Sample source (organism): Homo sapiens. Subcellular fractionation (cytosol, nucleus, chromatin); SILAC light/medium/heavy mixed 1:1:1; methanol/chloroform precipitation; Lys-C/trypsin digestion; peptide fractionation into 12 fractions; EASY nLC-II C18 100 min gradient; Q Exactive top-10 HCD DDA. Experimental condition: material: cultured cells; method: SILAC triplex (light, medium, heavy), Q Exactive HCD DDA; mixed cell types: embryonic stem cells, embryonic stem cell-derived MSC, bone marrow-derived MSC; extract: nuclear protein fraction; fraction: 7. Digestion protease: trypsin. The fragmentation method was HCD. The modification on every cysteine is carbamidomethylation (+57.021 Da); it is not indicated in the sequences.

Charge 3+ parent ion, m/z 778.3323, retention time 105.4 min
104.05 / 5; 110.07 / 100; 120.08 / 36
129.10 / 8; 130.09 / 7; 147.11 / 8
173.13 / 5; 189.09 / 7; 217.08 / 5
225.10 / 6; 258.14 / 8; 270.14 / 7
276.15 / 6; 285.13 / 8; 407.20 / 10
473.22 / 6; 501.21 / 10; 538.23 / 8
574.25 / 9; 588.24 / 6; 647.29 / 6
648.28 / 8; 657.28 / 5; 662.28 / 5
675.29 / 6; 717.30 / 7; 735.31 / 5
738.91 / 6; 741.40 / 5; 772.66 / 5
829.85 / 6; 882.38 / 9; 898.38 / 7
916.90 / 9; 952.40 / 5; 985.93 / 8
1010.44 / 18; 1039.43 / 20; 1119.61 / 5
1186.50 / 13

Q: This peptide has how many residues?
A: Length: 18 residues.

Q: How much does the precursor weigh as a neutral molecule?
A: The value is 2331.975 Da, the product of (m/z − 1.00728) and 3.

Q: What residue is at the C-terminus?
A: Lysine [K].

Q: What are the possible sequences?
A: DTFHSFFQHFSYNHMMEK
Match confidence: 0.99

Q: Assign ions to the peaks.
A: immonium M = 104.05 | immonium H = 110.07 | immonium F = 120.08 | y1-H2O = 129.10 | y1-NH3 = 130.09 | y1 = 147.11 | a2 = 189.09 | b2 = 217.08 | int(HS) = 225.10 | y2-H2O = 258.14 | y2 = 276.15 | int(FH) = 285.13 | y3 = 407.20 | a4 = 473.22 | b4 = 501.21 | y4 = 538.23 | b9^2 = 574.25 | b5 = 588.24 | y5-H2O = 657.28 | y10^2 = 662.28 | y5 = 675.29 | b6-H2O = 717.30 | b6 = 735.31 | precursor-NH3^3 = 772.66 | b13^2 = 829.85 | b7 = 882.38 | b14^2 = 898.38 | y14^2 = 916.90 | y7 = 952.40 | b8 = 1010.44 | y8 = 1039.43 | y9 = 1186.50